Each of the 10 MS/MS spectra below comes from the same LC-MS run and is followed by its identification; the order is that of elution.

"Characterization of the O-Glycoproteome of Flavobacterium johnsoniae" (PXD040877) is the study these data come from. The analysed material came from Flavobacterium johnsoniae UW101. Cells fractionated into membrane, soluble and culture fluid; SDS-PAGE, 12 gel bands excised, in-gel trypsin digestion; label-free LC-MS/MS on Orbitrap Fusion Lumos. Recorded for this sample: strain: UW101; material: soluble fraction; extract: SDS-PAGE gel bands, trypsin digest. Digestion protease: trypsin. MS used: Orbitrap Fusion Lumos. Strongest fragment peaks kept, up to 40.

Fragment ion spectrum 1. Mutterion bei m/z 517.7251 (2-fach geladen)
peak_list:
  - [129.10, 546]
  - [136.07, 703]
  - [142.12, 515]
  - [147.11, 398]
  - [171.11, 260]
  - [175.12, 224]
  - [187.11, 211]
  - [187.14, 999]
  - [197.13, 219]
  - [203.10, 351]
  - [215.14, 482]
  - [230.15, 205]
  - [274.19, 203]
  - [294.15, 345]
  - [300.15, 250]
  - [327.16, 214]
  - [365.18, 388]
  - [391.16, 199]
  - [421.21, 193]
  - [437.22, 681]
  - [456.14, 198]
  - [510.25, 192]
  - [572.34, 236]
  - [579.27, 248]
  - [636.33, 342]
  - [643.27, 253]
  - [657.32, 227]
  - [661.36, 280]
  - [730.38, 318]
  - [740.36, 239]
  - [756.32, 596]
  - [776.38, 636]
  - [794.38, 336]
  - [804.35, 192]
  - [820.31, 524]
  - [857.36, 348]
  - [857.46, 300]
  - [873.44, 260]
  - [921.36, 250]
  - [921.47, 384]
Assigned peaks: 136.07 -> Imm-Y, 129.10 -> y1-H2O, 147.11 -> y1, 203.10 -> a2, 740.36 -> y6-CH4SO, 657.32 -> y5, 421.21 -> y3-H2O, 510.25 -> y4, 804.35 -> y6
Peptide: TEM[+15.9949]FAEYK (confidence 0.99)

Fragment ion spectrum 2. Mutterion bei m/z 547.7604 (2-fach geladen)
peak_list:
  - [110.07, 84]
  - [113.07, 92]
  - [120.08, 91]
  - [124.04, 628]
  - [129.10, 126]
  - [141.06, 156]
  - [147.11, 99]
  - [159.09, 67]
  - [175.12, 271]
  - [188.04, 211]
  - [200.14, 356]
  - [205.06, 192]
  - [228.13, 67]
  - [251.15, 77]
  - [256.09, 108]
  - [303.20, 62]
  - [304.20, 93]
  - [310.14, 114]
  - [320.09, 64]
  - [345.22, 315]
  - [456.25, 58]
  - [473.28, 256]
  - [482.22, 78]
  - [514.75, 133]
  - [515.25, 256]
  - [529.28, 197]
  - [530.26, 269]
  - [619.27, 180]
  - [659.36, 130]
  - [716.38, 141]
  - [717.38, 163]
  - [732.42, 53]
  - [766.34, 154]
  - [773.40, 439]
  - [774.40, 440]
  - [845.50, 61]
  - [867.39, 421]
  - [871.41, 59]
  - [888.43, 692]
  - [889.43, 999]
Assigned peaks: 867.39 -> y6, 200.14 -> a2, 175.12 -> y1, 619.27 -> y4, 766.34 -> y5, 310.14 -> y4++, 120.08 -> Imm-F, 110.07 -> Imm-H, 482.22 -> y3, 228.13 -> b2
Peptide: NITFHC[+57.0215]FR (confidence 0.99)

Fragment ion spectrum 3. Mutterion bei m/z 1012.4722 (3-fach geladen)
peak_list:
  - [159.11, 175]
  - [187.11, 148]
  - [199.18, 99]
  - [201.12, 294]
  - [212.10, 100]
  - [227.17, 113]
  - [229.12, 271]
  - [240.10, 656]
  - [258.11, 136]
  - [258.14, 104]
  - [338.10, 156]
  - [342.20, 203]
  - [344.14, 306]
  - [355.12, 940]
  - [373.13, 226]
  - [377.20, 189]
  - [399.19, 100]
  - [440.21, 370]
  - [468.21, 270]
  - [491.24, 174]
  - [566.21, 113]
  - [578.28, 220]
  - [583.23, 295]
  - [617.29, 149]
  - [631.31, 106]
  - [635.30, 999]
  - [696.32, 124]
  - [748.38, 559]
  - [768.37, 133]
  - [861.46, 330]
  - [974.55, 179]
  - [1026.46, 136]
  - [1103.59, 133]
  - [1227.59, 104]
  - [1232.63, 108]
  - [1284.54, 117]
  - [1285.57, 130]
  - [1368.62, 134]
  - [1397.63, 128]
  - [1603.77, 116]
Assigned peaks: 635.30 -> y6, 355.12 -> b3-H2O, 240.10 -> b2-H2O, 748.38 -> y7, 861.46 -> y8, 344.14 -> internal DID, 583.23 -> b5-H2O, 201.12 -> internal DI-CO, 229.12 -> internal DI, 468.21 -> b4-H2O, 373.13 -> b3, 578.28 -> y5, 342.20 -> internal IDL, 377.20 -> y3, 974.55 -> y9, 491.24 -> y4, 617.29 -> y6-H2O, 258.11 -> b2, 1103.59 -> y10, 696.32 -> b6-H2O, 1603.77 -> y16-CH4SO, 227.17 -> internal LI, 1232.63 -> y11, 258.14 -> y2-H2O, 199.18 -> internal LI-CO
Peptide: EQDIDLIIM[+15.9949]GSHGSSGM[+15.9949]EELLIGSNTEK (confidence 0.90)

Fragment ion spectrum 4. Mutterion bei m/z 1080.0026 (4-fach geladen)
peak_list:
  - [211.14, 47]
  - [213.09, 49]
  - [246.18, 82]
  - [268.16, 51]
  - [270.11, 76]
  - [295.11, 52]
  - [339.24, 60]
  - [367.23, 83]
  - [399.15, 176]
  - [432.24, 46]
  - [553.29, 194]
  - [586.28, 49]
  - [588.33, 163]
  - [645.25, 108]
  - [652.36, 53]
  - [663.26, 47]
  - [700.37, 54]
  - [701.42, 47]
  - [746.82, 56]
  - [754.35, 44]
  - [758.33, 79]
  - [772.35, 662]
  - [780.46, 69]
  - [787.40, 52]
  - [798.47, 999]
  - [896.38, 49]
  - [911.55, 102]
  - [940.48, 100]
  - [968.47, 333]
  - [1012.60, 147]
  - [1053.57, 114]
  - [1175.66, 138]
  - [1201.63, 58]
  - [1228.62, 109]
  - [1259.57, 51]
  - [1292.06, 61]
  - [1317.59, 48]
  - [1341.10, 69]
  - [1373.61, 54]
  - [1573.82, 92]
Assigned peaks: 798.47 -> y8, 772.35 -> b7, 968.47 -> b9, 553.29 -> internal PLGVAD, 399.15 -> internal PDGE, 588.33 -> y6, 1012.60 -> y10, 1175.66 -> y11, 1228.62 -> b11, 911.55 -> y9, 940.48 -> a9, 1573.82 -> y15, 367.23 -> internal PLGV, 246.18 -> y2, 270.11 -> internal PDG, 780.46 -> y8-H2O, 787.40 -> y15++, 295.11 -> internal FM[+15.9949], 268.16 -> internal PLG, 213.09 -> internal DP, 701.42 -> y7, 211.14 -> internal IP, 663.26 -> internal PDGEYT, 432.24 -> y4
Peptide: SAIRDNDPVIFM[+15.9949]ESEQM[+15.9949]YGDKGEVPDGEYTIPLGVADVK (confidence 0.90)

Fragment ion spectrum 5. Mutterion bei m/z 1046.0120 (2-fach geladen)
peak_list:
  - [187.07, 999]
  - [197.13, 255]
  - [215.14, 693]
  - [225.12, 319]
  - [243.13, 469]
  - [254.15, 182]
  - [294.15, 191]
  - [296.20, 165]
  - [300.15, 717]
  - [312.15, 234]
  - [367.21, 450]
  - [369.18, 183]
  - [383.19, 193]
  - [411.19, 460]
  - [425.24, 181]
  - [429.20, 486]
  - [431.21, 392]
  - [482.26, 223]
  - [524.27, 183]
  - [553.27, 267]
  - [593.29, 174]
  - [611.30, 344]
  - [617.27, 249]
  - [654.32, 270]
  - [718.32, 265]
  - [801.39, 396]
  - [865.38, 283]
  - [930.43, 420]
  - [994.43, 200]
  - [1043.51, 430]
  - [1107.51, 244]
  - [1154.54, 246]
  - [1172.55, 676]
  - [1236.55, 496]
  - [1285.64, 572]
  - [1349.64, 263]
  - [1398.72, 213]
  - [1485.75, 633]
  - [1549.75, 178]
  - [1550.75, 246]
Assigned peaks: 187.07 -> internal GE, 300.15 -> b3, 215.14 -> a2, 1172.55 -> y10-CH4SO, 1485.75 -> y13-CH4SO, 1285.64 -> y11-CH4SO, 1236.55 -> y10, 429.20 -> b4, 243.13 -> b2, 411.19 -> b4-H2O, 367.21 -> y3-CH4SO, 1043.51 -> y9-CH4SO, 930.43 -> y8-CH4SO, 801.39 -> y7-CH4SO, 431.21 -> y3, 611.30 -> b6-H2O, 225.12 -> b2-H2O, 865.38 -> y7, 654.32 -> y6-CH4SO, 553.27 -> y5-CH4SO, 718.32 -> y6, 1349.64 -> y11, 617.27 -> y5, 1550.75 -> y13 M+1, 1107.51 -> y9, 1398.72 -> y12-CH4SO, 994.43 -> y8, 294.15 -> y2, 524.27 -> b5-H2O, 1549.75 -> y13
Peptide: EIGEISLIELEFTGEHM[+15.9949]K (confidence 0.99)

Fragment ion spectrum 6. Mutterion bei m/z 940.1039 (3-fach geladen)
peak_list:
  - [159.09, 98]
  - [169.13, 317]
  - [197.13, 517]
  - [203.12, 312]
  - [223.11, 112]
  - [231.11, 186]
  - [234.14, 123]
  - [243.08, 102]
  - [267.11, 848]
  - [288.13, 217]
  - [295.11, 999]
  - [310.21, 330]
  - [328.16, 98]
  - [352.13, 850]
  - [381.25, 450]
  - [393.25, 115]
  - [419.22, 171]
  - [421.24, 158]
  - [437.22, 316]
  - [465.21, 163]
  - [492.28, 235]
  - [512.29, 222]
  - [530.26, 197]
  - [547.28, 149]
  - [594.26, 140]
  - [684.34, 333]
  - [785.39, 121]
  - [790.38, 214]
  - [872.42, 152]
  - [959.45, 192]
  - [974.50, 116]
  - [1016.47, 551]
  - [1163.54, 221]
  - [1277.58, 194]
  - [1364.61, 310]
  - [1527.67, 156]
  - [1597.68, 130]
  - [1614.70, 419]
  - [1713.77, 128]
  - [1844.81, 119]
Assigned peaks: 295.11 -> b2, 352.13 -> b3, 267.11 -> a2, 1016.47 -> y10, 197.13 -> internal PV, 381.25 -> internal PVIA, 1614.70 -> y15, 684.34 -> y6, 310.21 -> internal PVI, 169.13 -> internal PV-CO, 437.22 -> a4, 1364.61 -> y13, 512.29 -> internal PVIAM, 1163.54 -> y11, 288.13 -> b3-CH4SO, 790.38 -> b7, 530.26 -> y5-NH3, 1277.58 -> y12, 959.45 -> y9, 231.11 -> b2-CH4SO, 419.22 -> y4, 465.21 -> b4, 1527.67 -> y14, 872.42 -> y8, 547.28 -> y5, 594.26 -> b5, 1597.68 -> y15-NH3, 1713.77 -> y16, 234.14 -> y2, 785.39 -> y7, 1844.81 -> y17, 974.50 -> b9
Peptide: M[+15.9949]FGIEPVIAMVSYSNFGSSTHQNASK (confidence 0.99)

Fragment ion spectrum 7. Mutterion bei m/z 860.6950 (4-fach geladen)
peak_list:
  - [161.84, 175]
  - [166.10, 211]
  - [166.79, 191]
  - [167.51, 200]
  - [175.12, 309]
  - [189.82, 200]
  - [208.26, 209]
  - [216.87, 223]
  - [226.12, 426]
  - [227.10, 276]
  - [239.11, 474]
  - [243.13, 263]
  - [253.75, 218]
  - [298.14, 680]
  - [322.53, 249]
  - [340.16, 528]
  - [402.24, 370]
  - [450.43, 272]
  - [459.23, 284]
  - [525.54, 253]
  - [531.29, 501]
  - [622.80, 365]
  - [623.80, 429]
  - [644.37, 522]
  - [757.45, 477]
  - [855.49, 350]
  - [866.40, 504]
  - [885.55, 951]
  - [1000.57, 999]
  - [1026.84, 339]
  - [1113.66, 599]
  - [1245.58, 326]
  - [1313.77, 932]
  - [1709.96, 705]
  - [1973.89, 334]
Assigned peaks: 1000.57 -> y8, 885.55 -> y7, 1313.77 -> y11, 1709.96 -> y15, 298.14 -> internal PEA, 1113.66 -> y9, 340.16 -> b3, 644.37 -> y5, 531.29 -> y4, 757.45 -> y6, 239.11 -> b2, 226.12 -> internal PQ, 402.24 -> y3, 622.80 -> b10++, 855.49 -> y15++, 175.12 -> y1, 227.10 -> internal PE, 243.13 -> internal IE
Peptide: HTTVVFHQFM[+15.9949]PQNFPEAVSLIDKIIENLR (confidence 0.90)

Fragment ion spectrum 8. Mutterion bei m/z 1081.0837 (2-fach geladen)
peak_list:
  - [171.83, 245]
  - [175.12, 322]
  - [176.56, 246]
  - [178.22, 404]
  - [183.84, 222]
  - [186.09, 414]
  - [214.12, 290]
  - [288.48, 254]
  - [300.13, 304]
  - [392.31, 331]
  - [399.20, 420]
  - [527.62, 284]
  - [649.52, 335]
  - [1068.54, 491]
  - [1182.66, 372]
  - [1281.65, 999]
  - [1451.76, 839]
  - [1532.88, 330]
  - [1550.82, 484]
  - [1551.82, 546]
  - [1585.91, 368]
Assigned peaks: 1281.65 -> y13, 1451.76 -> y15, 1551.82 -> y16 M+1, 1068.54 -> y10, 1550.82 -> y16, 399.20 -> b4, 186.09 -> b2, 175.12 -> y1, 300.13 -> b3, 214.12 -> internal NV
Peptide: NANVLVVGLGGVGSFAAEFLAR (confidence 0.90)

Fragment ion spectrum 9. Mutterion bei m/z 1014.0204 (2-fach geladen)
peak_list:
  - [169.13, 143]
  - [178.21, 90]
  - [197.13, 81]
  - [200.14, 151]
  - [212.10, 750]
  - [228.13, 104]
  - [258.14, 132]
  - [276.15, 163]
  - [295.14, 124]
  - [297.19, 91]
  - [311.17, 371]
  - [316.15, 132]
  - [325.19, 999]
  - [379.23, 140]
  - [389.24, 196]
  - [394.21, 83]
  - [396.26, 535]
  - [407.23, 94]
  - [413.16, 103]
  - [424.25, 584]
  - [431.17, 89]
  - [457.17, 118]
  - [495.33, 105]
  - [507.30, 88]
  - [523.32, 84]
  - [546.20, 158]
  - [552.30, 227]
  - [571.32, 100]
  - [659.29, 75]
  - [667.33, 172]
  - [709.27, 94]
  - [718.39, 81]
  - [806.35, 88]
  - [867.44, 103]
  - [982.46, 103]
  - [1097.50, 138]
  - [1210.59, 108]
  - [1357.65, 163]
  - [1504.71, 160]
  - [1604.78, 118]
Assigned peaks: 325.19 -> internal PNL, 212.10 -> internal PN, 424.25 -> b4, 396.26 -> a4, 311.17 -> b3, 552.30 -> y4, 389.24 -> y3, 667.33 -> y5, 1357.65 -> y11, 276.15 -> y2, 1504.71 -> y12, 200.14 -> internal NL-CO, 169.13 -> a2, 1097.50 -> y9, 258.14 -> y2-H2O, 316.15 -> internal DSL, 295.14 -> internal FF, 1210.59 -> y10, 495.33 -> a5, 228.13 -> internal NL, 982.46 -> y8, 867.44 -> y7, 571.32 -> internal PNLVF, 407.23 -> b4-NH3, 431.17 -> internal IDDS, 507.30 -> internal LVFF, 523.32 -> b5, 394.21 -> internal VFF, 197.13 -> b2, 718.39 -> internal PNLVFF
Peptide: VPNLVFFIDDSLDYIEK (confidence 0.99)

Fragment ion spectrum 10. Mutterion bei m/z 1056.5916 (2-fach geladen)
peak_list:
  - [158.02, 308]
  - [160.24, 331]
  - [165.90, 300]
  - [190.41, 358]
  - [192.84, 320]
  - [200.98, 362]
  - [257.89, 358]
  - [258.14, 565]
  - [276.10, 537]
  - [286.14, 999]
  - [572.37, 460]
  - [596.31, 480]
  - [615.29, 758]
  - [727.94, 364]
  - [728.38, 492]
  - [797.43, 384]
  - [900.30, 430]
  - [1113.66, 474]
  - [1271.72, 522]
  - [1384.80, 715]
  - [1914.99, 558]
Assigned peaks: 286.14 -> b3, 615.29 -> b6, 1384.80 -> y13, 258.14 -> a3, 1271.72 -> y12, 728.38 -> b7, 1113.66 -> y10, 572.37 -> y5
Peptide: DGIITDILSANQSVLVQVVK (confidence 0.90)